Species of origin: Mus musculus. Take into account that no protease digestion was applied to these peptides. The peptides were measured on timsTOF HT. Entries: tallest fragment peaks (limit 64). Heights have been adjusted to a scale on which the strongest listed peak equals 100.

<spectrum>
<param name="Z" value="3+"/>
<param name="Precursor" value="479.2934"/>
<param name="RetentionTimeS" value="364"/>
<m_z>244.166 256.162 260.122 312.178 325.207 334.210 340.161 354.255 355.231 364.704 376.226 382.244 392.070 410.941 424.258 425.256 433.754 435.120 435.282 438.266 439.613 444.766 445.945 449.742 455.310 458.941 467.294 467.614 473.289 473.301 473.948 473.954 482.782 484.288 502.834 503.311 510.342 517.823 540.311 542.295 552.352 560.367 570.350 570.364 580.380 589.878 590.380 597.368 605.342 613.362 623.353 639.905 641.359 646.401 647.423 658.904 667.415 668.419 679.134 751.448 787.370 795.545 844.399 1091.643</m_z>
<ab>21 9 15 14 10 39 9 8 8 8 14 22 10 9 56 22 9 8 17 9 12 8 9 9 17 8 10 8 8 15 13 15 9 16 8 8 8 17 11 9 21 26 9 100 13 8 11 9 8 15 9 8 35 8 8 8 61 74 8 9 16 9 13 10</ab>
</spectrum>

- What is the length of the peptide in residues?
  A total of 14 residues.

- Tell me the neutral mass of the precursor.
  1434.858 Da, which is the difference m/z − 1.00728 multiplied by 3.

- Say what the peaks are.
  244.166	y2
473.301	y4
570.364	y5
667.415	y6
334.210	y6++
560.367	y10++
260.122	b3
542.295	b6
641.359	b7
433.754	b9++
355.231	y3-NH3
552.352	y5-H2O
325.207	y6-H2O++
502.834	y9-H2O++
658.904	y13-H2O++
623.353	b7-H2O
312.178	b7-H2O++
751.448	b8-H2O
376.226	b8-H2O++
613.362	a7
473.289	prec-H2O+++
382.244	internal-GPKV
424.258	internal-KPPT
647.423	internal-PKVKPP

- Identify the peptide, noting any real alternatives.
    TGTGPKVKPPTKPK (confidence 99%)

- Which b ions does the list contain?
  b3, b6, b7 and b9.

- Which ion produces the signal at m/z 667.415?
  Assignment for m/z 667.415: y6, i.e. the last 6 residues (PPTKPK), charge 1+.

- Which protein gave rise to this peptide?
  Procollagen C-endopeptidase enhancer 1 (Pcolce, Q61398), residues 301 to 314.

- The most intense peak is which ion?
  The peak at m/z 570.364 belongs to y5, i.e. the last 5 residues (PTKPK), charge 1+.